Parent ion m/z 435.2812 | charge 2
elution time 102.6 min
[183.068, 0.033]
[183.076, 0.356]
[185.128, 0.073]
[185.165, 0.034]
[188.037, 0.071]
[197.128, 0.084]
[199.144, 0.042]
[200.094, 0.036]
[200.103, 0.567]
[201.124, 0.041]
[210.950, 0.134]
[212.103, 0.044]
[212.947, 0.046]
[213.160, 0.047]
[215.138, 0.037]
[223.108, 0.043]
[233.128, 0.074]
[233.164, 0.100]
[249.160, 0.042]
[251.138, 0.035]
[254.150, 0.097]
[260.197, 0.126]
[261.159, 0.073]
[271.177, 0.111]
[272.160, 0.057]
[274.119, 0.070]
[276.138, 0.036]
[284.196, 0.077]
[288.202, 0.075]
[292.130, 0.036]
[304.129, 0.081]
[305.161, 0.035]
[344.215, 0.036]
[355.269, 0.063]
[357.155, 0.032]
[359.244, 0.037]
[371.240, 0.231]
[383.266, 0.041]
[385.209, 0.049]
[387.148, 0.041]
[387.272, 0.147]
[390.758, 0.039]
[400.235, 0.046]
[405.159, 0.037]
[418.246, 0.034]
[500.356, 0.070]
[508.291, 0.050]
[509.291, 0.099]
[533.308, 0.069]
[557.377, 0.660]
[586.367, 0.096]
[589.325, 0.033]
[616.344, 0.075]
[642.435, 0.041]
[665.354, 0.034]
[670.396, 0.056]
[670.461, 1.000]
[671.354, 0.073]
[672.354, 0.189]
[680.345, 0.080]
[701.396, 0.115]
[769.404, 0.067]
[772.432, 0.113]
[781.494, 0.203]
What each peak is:
ion	m/z
y6	670.46
y5	557.38
b2	200.10
b2-NH3	183.08
y7-NH3	781.49
y3	387.27
y2-NH3	271.18
internal LGI	284.20
y2	288.20
y4	500.36
internal IV	213.16
internal LGIV	383.27
internal IV-CO	185.17
Proposed sequence: AQLGIVLR - 99%
Modified residues: none
Share of listed intensity explained: 50%
Backbone bonds with an ion: 5 of 7
Order not fixed by the main ion series: A1-Q2, L7-R8

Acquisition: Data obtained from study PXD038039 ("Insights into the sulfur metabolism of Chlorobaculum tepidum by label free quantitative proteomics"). Organism(s): Chlorobaculum tepidum TLS. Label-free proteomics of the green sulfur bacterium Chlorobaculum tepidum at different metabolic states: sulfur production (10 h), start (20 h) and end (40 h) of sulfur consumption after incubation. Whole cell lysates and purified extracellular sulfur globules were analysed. Sample details: material: whole cell lysate; time: 40 hours post incubation. The protease here was trypsin. The peptide ions were fragmented by HCD.